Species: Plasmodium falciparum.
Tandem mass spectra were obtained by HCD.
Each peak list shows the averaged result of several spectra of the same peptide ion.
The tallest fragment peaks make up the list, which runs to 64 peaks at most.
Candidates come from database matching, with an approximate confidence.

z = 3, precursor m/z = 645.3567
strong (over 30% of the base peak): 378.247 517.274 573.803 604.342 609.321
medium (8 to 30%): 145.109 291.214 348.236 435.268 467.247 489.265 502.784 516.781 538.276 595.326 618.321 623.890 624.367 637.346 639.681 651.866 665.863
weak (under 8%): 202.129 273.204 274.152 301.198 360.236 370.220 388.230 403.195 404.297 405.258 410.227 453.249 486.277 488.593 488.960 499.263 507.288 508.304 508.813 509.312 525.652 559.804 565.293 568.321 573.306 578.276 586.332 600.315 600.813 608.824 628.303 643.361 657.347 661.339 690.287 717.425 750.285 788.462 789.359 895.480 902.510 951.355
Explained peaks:
m/z 145.11: intact tag
m/z 273.20: y1-H2O
m/z 274.15: b1
m/z 291.21: y1
m/z 360.24: y2-H2O
m/z 378.25: y2
m/z 403.20: b2
m/z 410.23: b5++
m/z 467.25: b6++
m/z 507.29: y3
m/z 516.78: b7++
m/z 565.29: b8-NH3++
m/z 573.80: b8++
m/z 586.33: y4-H2O
m/z 600.32: b9-H2O++
m/z 600.81: b9-NH3++
m/z 604.34: y4
m/z 609.32: b9++
m/z 639.68: prec-NH3+++
m/z 657.35: b10-NH3++
m/z 665.86: b10++
m/z 717.43: y5
m/z 788.46: y6
m/z 902.51: y7
Potential peptides:
#1 (itraq4)-EESGK(itraq4)NVNALPESK(itraq4) (high, 99%)
Mods: an iTRAQ 4-plex tag on the N-terminus, an iTRAQ 4-plex tag on K5 and an iTRAQ 4-plex tag on K14 | Chemical formula: C74[13C]9H140N21[15N]3O28 | Matched intensity: 61% | Protein: Small ribosomal subunit protein eS1 (RPS3A, O97313) | Position in protein: 237-250 | Taxon: Plasmodium falciparum | Stretches of unproven order: S3-K5